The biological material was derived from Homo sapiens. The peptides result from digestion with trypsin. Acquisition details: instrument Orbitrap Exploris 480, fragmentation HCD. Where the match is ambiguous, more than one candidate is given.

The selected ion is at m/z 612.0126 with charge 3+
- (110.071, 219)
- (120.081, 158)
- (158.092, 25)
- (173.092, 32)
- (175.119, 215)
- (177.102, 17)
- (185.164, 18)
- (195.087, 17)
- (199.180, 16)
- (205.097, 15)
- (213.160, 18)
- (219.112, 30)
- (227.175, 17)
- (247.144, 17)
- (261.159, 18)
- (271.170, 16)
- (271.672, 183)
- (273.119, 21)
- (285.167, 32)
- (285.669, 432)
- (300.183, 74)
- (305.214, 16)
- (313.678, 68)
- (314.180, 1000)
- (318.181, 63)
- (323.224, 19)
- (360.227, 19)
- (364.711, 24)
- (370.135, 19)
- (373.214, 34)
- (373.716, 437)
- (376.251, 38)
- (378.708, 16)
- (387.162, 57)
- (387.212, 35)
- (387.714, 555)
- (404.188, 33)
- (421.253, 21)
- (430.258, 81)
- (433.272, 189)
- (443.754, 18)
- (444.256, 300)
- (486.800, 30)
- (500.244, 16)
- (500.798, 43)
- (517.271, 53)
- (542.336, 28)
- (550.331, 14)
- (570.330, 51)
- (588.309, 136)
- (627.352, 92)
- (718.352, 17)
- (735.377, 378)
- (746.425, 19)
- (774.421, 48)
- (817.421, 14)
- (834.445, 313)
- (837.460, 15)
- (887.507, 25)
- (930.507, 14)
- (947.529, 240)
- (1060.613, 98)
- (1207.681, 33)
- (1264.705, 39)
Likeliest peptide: (+304.21)-AGHGFLLVFAINDR (very strong)
Modifications: a TMTpro tag on the N-terminus
Molecular formula: C79[13C]7H133N21[15N]2O21
Monoisotopic mass: 1833.0222 Da
Precursor mass error: -3.4 ppm
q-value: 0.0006
Order not fixed by the main ion series: N12-D13
Ions assigned:
110.071	Imm-H
120.081	Imm-F
158.092	y1-NH3
175.119	y1
177.102	int. GF-CO
185.164	int. LV-CO
195.087	int. GH
199.180	int. LL-CO
205.097	int. GF
213.160	int. LV
219.112	int. FA
227.175	int. LL
247.144	int. VF
261.159	int. FL
273.119	y2-NH3
285.669	b3(2+)
305.214	cleaved tag
314.180	b4(2+)
318.181	int. GFL
360.227	int. LVF
376.251	b1
378.708	b5-H2O(2+)
387.162	y3-NH3
387.714	b5(2+)
404.188	y3
433.272	b2
444.256	b6(2+)
500.244	y4-NH3
500.798	b7(2+)
517.271	y4
542.336	a3
550.331	b8(2+)
570.330	b3
588.309	y5
627.352	b4
718.352	y6-NH3
735.377	y6
746.425	a5
774.421	b5
817.421	y7-NH3
834.445	y7
887.507	b6
930.507	y8-NH3
947.529	y8
1060.613	y9
1207.681	y10
1264.705	y11